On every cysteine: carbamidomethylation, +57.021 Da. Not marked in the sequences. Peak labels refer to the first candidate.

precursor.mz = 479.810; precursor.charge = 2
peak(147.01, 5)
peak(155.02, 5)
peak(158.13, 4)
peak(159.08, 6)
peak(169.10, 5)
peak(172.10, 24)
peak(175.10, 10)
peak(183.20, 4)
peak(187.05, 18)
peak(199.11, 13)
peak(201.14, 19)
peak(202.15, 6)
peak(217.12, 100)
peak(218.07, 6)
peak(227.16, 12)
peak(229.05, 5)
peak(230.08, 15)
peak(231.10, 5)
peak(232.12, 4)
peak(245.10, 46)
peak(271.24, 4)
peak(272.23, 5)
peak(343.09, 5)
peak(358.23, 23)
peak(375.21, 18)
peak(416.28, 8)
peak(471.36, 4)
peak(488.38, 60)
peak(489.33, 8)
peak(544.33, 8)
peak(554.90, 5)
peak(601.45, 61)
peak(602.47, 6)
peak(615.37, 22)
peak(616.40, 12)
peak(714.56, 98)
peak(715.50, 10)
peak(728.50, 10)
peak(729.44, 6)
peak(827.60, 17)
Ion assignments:
y1+: 175.10
y3+: 375.21
y4+: 488.38
y5+: 601.45
y6+: 714.56
y7+: 827.60
b2+: 245.10
b3+: 358.23
y1-NH3+: 158.13
y2-NH3+: 271.24
b2-H2O+: 227.16
a2+: 217.12
y4+ isotope: 489.33
y5+ isotope: 602.47
y6+ isotope: 715.50
Shortlist: {"MLLLLSLR": "99%"}
PTMs: none; Formula: C44H83N11O10S; Calculated monoisotopic mass: 957.6045 Da; Bond coverage: 6 of 7; Precursor neutral mass: 957.605 Da; Residues whose order the peaks leave open: S6-L7

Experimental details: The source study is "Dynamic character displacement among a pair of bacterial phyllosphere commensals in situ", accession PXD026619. The study's record names Rhizobium sp. Leaf68 and Sphingomonas sp. Leaf257. Protein digestion was performed with trypsin. Acquisition details: instrument Orbitrap Fusion, fragmentation HCD. MS2 resolution: low (0.5 m/z tolerance).